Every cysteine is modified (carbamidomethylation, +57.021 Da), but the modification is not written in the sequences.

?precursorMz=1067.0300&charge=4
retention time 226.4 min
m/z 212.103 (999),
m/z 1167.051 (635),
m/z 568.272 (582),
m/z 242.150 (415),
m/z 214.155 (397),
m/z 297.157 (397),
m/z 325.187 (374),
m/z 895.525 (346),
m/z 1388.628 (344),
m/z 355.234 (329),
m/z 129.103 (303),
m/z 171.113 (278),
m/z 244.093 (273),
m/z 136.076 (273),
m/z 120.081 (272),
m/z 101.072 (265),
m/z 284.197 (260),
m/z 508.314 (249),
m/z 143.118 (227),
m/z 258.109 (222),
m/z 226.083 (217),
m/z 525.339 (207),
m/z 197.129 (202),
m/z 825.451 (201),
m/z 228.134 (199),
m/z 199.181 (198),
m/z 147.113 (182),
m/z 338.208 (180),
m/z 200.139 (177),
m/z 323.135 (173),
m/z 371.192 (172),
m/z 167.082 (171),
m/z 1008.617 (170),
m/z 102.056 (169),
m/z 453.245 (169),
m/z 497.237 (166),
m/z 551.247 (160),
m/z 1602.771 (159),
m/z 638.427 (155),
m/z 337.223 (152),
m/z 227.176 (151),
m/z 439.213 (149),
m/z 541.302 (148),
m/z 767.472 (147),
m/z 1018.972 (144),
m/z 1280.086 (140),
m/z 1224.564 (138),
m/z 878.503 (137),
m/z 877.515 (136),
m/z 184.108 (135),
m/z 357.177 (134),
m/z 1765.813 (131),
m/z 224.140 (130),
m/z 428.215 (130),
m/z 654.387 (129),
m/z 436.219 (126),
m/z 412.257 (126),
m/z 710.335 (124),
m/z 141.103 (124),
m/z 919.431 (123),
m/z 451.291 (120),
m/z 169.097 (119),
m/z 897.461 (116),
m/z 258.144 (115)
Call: QILLGIQELLN[+0.9840]EPNIQDPAQAEAYTIYCQNRVEYEK - 0.35; else QILLGIQELLNEPN[+0.9840]IQDPAQAEAYTIYCQNRVEYEK - 0.30; else QILLGIQELLNEPNIQ[+0.9840]DPAQAEAYTIYCQNRVEYEK - 0.20; else QILLGIQELLNEPNIQDPAQAEAYTIYCQNRVEYEK selected as M+1 - 0.05
Protein's organism: Homo sapiens
Neutral mass: 4264.091 Da
Peaks accounted for for the leading candidate:
m/z 101.072: a(1)+
m/z 102.056: imm(E)
m/z 129.103: y(1)-H2O+
m/z 136.076: imm(Y)
m/z 141.103: internal-PA-CO
m/z 143.118: internal-LG-CO
m/z 147.113: y(1)+
m/z 169.097: internal-PA
m/z 171.113: internal-LG
m/z 184.108: internal-PN-CO
m/z 199.181: internal-IL-CO
m/z 200.139: internal-NI-CO
m/z 212.103: internal-PN
m/z 214.155: a(2)+
m/z 224.140: b(2)-H2O+
m/z 227.176: internal-IL
m/z 228.134: internal-NI
m/z 242.150: b(2)+
m/z 244.093: internal-QD
m/z 258.109: internal-QE
m/z 258.144: y(2)-H2O+
m/z 284.197: internal-LLG
m/z 297.157: internal-PAQ
m/z 325.187: internal-PNI
m/z 337.223: b(3)-H2O+
m/z 338.208: b(3)-NH3+
m/z 355.234: b(3)+
m/z 357.177: internal-IQD
m/z 371.192: internal-IQE
m/z 412.257: internal-LGIQ
m/z 428.215: internal-GIQE
m/z 451.291: b(4)-NH3+
m/z 453.245: internal-PNIQ
m/z 497.237: internal-PAQAE
m/z 508.314: b(5)-NH3+
m/z 525.339: b(5)+
m/z 568.272: internal-PNIQD
m/z 638.427: b(6)+
m/z 877.515: b(8)-H2O+
m/z 878.503: b(8)-NH3+
m/z 895.525: b(8)+
m/z 1008.617: b(9)+
m/z 1018.972: y(16)++
m/z 1167.051: y(19)++
m/z 1224.564: y(20)++
m/z 1280.086: y(21)-NH3++
m/z 1388.628: y(10)+
m/z 1602.771: y(12)+
m/z 1765.813: y(13)+

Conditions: Biological source: Homo sapiens. Recorded for this sample: material: peripheral blood mononuclear cells; treatment: inflammatory stimulation; extract: cytoplasmic protein fraction; method: Q Exactive, shotgun LC-MS/MS. Digestion protease: trypsin. Peptide fragmentation: HCD.